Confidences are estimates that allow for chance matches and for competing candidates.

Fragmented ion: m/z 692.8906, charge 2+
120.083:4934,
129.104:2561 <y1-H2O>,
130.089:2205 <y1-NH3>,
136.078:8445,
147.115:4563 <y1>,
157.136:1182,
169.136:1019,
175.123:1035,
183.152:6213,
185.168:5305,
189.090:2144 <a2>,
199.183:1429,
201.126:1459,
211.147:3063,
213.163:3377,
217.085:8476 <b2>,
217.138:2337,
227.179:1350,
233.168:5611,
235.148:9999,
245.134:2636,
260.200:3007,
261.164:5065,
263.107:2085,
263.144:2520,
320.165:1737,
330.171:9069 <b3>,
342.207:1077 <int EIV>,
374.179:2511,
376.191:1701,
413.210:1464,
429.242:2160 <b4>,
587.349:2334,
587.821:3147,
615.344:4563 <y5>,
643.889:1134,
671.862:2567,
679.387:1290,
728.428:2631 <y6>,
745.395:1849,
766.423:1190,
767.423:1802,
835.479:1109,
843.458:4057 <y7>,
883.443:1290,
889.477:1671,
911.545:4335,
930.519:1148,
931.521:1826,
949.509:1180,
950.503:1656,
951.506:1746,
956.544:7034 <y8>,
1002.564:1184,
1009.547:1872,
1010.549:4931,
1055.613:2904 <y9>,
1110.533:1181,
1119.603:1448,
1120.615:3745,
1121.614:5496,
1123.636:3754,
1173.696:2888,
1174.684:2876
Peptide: SEIVLDLPEIEK
Probability: 0.50
Next best: SELVLDLPEIEK 0.50
Mass alone cannot separate the I and L versions.

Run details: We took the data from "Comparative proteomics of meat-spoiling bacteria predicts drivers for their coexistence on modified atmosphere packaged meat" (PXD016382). Recorded for this sample: material: bacterial cells; medium: meat simulation medium; time: exponential growth phase. Digestion protease: trypsin. Recorded with HCD fragmentation (instrument: Q Exactive HF-X).